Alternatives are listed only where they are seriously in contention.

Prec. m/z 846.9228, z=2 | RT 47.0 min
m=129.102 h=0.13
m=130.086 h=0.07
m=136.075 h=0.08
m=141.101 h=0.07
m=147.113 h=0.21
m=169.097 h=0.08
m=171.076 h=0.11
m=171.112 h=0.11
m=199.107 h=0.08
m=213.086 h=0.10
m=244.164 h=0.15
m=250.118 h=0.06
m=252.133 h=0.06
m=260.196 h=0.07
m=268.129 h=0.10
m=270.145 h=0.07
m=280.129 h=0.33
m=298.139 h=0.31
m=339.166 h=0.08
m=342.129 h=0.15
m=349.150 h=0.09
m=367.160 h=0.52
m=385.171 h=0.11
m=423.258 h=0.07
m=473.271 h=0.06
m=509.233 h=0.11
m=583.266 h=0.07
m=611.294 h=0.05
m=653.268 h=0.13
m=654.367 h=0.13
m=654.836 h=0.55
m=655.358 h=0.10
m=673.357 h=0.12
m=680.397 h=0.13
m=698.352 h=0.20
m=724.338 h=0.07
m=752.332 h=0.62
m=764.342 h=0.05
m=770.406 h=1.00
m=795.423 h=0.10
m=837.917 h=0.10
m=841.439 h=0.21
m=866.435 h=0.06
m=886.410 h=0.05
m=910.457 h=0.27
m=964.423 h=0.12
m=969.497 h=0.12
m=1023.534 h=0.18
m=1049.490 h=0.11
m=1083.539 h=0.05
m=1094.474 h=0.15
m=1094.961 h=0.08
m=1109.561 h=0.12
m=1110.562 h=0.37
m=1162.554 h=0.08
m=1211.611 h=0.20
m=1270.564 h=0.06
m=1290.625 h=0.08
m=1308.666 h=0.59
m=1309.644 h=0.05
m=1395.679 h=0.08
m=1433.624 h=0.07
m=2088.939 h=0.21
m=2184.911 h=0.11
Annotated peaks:
* 1308.67 = y11
* 654.84 = y11++
* 367.16 = b4-H2O
* 1110.56 = y9
* 280.13 = b3-H2O
* 298.14 = b3
* 910.46 = y7
* 147.11 = y1
* 1211.61 = y10
* 698.35 = y12++
* 1023.53 = y8
* 680.40 = y5
* 129.10 = y1-H2O
* 385.17 = b4
* 171.11 = internal-PT-CO
* 837.92 = p-H2O++
* 795.42 = y6
* 169.10 = a2
* 136.08 = immonium Y
* 199.11 = internal-PT
* 270.15 = a3
* 130.09 = y1-NH3
* 423.26 = y3
* 260.20 = y2
* 583.27 = b6
Best hit: VN(-17.03)TSPTSIDDKEYLK
Assignment confidence: more likely than not, 70%
Neutral mass: 1691.831 Da

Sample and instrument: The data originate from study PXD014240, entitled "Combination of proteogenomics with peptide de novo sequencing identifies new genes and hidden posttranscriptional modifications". The material is from Sordaria macrospora. Conditions of this sample: strain: R19027 (wild type); genotype: wild type; genome: PRJNA391581; material: mycelium; time: 7 days; medium: BMM liquid medium; method: trypsin digestion, pH 8. Digested with trypsin.